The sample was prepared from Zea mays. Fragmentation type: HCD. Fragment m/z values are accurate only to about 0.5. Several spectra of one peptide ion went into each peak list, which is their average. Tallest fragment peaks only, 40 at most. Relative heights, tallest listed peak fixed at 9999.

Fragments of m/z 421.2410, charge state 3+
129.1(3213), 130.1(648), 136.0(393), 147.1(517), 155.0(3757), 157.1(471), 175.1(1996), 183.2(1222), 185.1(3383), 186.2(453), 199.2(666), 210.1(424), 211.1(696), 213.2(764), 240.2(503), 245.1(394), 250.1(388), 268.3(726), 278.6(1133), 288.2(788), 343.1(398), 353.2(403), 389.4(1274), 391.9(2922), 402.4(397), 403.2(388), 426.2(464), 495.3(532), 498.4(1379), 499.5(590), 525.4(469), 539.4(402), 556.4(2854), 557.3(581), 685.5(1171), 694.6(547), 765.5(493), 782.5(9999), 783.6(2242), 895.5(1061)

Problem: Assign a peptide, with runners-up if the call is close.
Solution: VLGPLPEHMIR
Estimated probability: 99%

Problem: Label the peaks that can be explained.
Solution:
ion	m/z
y1-18	157.1
y1	175.1
a2	185.1
y3^2+	210.1
b2	213.2
y4^2+	278.6
y2	288.2
y6^2+	391.9
y3-17	402.4
y9^2+	525.4
y4-17	539.4
y4	556.4
y4 isotope	557.3
y5	685.5
y6	782.5
y6 isotope	783.6
y7	895.5